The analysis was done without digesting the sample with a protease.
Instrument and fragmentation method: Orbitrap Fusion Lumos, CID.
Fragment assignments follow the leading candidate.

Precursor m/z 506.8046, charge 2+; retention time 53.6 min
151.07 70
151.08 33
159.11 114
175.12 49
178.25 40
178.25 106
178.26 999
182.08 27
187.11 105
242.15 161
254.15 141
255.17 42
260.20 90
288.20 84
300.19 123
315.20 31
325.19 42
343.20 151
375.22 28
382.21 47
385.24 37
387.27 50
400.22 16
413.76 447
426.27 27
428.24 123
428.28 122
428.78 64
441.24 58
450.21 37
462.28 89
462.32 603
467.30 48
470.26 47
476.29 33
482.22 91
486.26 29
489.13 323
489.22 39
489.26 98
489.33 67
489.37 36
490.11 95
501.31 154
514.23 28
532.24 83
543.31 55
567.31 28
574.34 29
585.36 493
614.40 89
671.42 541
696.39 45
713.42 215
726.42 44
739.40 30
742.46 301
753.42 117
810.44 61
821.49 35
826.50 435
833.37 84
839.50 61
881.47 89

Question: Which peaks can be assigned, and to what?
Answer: 260.20 = y2 +IK, 375.22 = y3 +D, 585.36 = y5 +PL, 713.42 = y6 +Q, 826.50 = y7 +L, 413.76 = y7++, 187.11 = b2 +SV, 300.19 = b3 +L, 753.42 = b7, 696.39 = y6-NH3, 159.11 = a2

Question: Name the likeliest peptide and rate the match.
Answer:
#1 SVLQPLDIK, almost certain
Probable second peptide in the scan: IINEPTAAAI [z=2] - 470.26 = b4, 543.31 = y6, 567.31 = b5, 739.40 = b7, 810.44 = b8, 881.47 = b9